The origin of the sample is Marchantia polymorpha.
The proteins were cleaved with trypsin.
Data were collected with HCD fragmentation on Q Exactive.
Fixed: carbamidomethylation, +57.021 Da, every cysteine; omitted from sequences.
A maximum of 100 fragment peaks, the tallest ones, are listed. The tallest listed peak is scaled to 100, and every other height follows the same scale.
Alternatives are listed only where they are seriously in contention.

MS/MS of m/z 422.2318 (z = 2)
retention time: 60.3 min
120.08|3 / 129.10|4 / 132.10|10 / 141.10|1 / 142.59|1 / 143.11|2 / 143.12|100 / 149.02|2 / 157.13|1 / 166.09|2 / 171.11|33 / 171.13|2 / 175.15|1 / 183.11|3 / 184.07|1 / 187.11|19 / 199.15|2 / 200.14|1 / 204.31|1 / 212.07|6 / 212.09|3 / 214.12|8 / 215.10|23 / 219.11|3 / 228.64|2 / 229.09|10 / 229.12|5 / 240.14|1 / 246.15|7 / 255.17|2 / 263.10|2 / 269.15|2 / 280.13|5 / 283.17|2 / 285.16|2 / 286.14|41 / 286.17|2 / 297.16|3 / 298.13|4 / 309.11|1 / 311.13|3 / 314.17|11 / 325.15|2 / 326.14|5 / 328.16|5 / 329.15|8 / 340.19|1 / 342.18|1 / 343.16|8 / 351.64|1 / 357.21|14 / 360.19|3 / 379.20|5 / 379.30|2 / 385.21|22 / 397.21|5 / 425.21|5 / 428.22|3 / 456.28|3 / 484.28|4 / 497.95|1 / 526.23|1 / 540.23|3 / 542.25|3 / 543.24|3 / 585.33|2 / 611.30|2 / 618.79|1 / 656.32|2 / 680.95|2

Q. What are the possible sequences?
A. AVDVVNNL
ID confidence: 99%

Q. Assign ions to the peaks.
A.
132.10	y(1)
143.12	a(2)
171.11	b(2)
187.11	internal VD-CO
199.15	internal VV
214.12	internal VN
215.10	internal VD
229.09	internal NN
229.12	y(2)-NH3
246.15	y(2)
286.14	b(3)
314.17	internal VDV
328.16	internal VNN
342.18	y(3)-H2O
343.16	y(3)-NH3
357.21	a(4)
360.19	y(3)
385.21	b(4)
428.22	internal DVVN
456.28	a(5)
484.28	b(5)
656.32	y(6)-NH3